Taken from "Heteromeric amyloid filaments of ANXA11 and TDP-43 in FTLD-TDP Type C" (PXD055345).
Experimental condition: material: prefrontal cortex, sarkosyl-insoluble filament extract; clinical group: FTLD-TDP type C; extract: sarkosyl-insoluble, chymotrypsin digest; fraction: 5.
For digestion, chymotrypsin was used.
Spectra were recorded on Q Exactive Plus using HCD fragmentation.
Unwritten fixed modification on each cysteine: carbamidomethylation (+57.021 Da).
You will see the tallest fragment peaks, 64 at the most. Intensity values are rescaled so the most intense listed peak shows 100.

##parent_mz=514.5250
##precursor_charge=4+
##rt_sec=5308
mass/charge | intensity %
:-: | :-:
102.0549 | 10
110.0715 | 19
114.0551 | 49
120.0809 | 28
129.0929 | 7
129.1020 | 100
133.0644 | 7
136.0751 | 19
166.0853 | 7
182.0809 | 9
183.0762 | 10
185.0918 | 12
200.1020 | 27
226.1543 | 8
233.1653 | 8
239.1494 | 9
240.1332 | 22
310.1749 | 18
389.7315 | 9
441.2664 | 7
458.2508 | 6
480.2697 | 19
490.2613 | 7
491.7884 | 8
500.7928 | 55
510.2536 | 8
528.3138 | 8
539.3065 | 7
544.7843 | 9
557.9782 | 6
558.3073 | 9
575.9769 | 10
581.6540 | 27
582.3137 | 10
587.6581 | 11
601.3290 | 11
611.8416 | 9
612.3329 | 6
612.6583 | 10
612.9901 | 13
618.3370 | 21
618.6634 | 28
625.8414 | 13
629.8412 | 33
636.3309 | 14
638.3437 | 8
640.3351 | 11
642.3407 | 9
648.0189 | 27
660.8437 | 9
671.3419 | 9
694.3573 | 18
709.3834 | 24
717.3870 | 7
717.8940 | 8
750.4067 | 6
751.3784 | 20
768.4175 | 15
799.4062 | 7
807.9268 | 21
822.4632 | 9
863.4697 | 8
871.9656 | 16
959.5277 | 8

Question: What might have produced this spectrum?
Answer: [Acetyl]-AAQKINEGLEHLAKAEKY
Probability: 99%

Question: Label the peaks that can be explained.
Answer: immonium E 102.05, immonium H 110.07, b1 114.06, immonium Y 136.08, y1 182.08, b2 185.09, internal AQ 200.10, y2 310.17, y8^2+ 480.27, y4 510.25, y9^2+ 544.78, y15^3+ 581.65, y10^2+ 601.33, y11^2+ 629.84, y5 638.34, y17^3+ 648.02, y12^2+ 694.36, y6 709.38, y13^2+ 751.38, y14-NH3^2+ 799.41, y14^2+ 807.93, y7 822.46, y15-NH3^2+ 863.47, y15^2+ 871.97, y8 959.53

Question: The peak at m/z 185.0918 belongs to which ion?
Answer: The m/z 185.0918 peak is b2, meaning the first 2 residues (AA), charge 1+.

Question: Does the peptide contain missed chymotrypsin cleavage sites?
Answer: 2 missed, following L9 and L12.